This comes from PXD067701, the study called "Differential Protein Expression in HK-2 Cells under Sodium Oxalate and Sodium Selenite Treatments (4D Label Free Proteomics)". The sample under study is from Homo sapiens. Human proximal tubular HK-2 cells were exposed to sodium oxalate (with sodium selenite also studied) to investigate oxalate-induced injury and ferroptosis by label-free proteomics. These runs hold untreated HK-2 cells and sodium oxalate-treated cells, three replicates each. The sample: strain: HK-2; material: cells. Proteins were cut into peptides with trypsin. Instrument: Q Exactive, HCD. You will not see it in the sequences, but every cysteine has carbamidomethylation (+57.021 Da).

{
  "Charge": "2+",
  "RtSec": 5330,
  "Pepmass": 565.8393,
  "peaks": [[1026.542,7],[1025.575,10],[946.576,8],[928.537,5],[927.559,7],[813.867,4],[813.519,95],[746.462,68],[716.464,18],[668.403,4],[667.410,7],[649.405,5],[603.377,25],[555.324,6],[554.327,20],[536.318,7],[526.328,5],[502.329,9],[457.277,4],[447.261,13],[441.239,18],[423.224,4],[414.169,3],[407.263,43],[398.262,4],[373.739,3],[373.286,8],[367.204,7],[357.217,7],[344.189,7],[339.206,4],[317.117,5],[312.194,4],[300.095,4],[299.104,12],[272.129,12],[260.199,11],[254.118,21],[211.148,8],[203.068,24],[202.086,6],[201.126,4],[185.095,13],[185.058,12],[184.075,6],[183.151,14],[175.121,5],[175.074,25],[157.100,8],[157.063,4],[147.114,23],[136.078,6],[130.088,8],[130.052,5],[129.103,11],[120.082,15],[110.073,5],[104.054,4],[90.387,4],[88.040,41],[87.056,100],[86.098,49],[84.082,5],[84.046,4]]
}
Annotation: y1 +R 175.121 | y4 +TFL 536.318 | y5 +I 649.405 | y6 +P 746.462 | y6^2 373.739 | y8 +SI 946.576 | b2 +SP 185.095 | b3 +S 272.129 | b3-H2O 254.118 | b4-H2O 367.204 | a2 157.100 | PIT internal 312.194 | L/I immonium 86.098 | F immonium 120.082
Candidates, best first:
- SPSIPITFLR - 99%
PTMs: none | Precursor error: +12.8 ppm | Bonds covered: 6 of 9 | Stretches of unproven order: S1-P2, T7-L9